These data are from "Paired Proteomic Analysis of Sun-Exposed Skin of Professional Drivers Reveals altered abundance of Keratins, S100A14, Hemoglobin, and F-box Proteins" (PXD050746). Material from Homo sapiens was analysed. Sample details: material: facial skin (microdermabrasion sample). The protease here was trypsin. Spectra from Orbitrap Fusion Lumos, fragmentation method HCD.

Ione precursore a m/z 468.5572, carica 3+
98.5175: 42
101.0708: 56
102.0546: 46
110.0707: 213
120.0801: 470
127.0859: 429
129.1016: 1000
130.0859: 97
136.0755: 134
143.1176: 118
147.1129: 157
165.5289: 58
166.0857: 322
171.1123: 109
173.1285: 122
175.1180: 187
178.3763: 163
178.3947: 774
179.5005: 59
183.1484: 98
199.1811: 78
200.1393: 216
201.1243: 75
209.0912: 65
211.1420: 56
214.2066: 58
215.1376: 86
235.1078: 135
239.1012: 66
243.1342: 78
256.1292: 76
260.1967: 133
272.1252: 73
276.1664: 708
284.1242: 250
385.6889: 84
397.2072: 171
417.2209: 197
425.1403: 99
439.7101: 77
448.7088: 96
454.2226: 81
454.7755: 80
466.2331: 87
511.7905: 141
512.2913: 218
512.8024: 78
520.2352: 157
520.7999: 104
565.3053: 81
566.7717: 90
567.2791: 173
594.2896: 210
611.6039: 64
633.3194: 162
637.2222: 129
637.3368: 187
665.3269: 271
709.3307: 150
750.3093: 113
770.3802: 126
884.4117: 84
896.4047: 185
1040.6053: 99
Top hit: (cam)-VDFTNHLEDTR, weak, 60%; VD(cam)FTNHLEDTR, very weak, 10%
Peak assignments under the best match:
175.12 → y1
276.17 → y2
633.32 → y5
770.38 → y6
385.69 → y6^2+
566.77 → y9^2+
272.13 → b2
520.24 → b4
884.41 → b7
129.10 → a1
102.05 → imm(E)
110.07 → imm(H)
120.08 → imm(F)